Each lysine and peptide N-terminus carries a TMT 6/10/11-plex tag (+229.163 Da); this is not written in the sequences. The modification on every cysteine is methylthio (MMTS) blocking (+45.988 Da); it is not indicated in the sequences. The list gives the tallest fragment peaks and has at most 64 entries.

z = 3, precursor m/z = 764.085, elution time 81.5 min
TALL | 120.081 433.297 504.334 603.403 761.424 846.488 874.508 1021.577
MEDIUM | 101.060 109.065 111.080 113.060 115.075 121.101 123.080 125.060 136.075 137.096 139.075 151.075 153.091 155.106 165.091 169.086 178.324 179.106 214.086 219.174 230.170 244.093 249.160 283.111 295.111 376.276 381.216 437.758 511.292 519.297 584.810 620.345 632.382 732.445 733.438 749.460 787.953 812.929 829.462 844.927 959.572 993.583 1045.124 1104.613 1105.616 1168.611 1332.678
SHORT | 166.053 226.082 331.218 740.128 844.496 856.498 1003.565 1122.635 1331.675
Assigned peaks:
  120.081 imm. F
  136.075 imm. Y
  226.082 NE-18 internal
  230.170 intact tag
  244.093 NE internal
  295.111 FM(ox) internal
  331.218 b1
  376.276 y1
  433.297 y2
  504.334 y3
  519.297 b3
  603.403 y4
  632.382 b4
  732.445 y5
  761.424 b5
  829.462 y6-17
  846.488 y6
  856.498 b6-18
  874.508 b6
  959.572 y7
  993.583 a7
  1003.565 b7-18
  1021.577 b7
  1104.613 b8-64
  1105.616 y8-17
  1122.635 y8
  1168.611 b8
  1331.675 b9
  1332.678 b9 isotope
Proposed peptide: TTSLELFM(ox)YLNEVAGK 0.99
PTMs: oxidation on M8; Molecular formula: C98[13C]8H170N20[15N]2O31S; Theoretical neutral mass: 2289.2332 Da; Explained intensity: 68%; Bond coverage: 14 of 15; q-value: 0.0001; Source protein: Argininosuccinate synthase (Ass1, P16460); Protein's organism: Mus musculus; Neutral mass: 2289.233 Da; Residues the ladder does not order: T2-S3

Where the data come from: organism=Mus musculus. Sample conditions: strain: C57BL/6J; material: quadriceps muscle; extract: TiO2 phosphopeptide enrichment (acetyl-lysine flow-through); sex: male; mixed groups: young, aged, aged + Corylin, pooled reference. Cleaved with trypsin. Spectra from Orbitrap Fusion Lumos.